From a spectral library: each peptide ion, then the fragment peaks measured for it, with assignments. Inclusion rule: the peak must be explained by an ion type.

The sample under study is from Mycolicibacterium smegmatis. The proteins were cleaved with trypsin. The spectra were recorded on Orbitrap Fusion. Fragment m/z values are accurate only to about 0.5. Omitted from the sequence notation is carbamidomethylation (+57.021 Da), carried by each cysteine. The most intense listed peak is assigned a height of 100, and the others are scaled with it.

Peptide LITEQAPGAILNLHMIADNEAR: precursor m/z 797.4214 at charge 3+
175.17 24 y1
199.22 62 a2
227.13 38 b2
246.19 24 y2
328.23 16 b3
457.18 11 b4
489.29 21 y4
579.07 13 y16+++
604.34 13 y5
675.38 25 y6
698.79 13 y12++
788.39 28 y7
789.35 13 y7 iso1
819.51 16 y15++
868.18 100 y16++
903.79 41 y17++
919.50 30 y8
1056.52 44 y9
1057.54 17 y9 iso1
1169.67 14 y10
1283.66 26 y11
1396.67 13 y12
Confidence in the match: 99%

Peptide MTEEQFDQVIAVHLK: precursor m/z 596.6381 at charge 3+
120.23 43 imm. F
129.20 39 y1-H2O
147.13 37 y1
379.30 95 y3-H2O
397.32 79 y3
496.32 30 y4
567.45 76 y5
568.39 32 y5 iso1
601.22 30 b5-H2O
680.47 100 y6
681.39 30 y6 iso1
766.31 31 b6
907.67 37 y8
Confidence in the match: 99%

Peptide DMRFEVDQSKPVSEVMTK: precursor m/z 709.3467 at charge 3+
129.16 100 y1-H2O
147.11 29 y1
219.17 10 a2
248.21 25 y2
379.21 24 y3
478.46 15 y4 or b12+++
550.31 11 b4
694.49 24 y6
778.38 34 b6
890.54 92 y8
891.50 23 y8 iso1
893.46 52 b7
894.38 26 b7 iso1
1018.66 15 y9
1021.51 30 b8
1108.49 41 b9
1109.46 18 b9 iso1
Confidence in the match: 99%

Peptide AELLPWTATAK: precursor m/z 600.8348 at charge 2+
129.10 16 y1-H2O
147.05 5 y1
159.05 16 imm. W
173.13 60 a2
183.20 12 b2-H2O
201.09 100 b2
301.29 6 y3-H2O
314.19 48 b3
387.84 16 y7++
390.39 13 y4
491.26 22 y5
565.23 11 y10++
756.47 5 y7-H2O
774.49 50 y7
775.41 24 y7 iso1
811.56 6 b7
887.44 9 y8
Confidence in the match: 99%

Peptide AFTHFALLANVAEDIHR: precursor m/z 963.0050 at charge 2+
175.21 100 y1
201.11 27 b2-H2O
320.18 28 b3
425.25 53 y3
457.25 59 b4
604.35 49 b5
675.28 44 b6
740.46 32 y6
788.37 55 b7
953.45 48 y8
1024.46 49 y9
1137.64 99 y10
1138.81 32 y10 iso1
1321.73 57 y12
1322.77 31 y12 iso1
Confidence in the match: 99%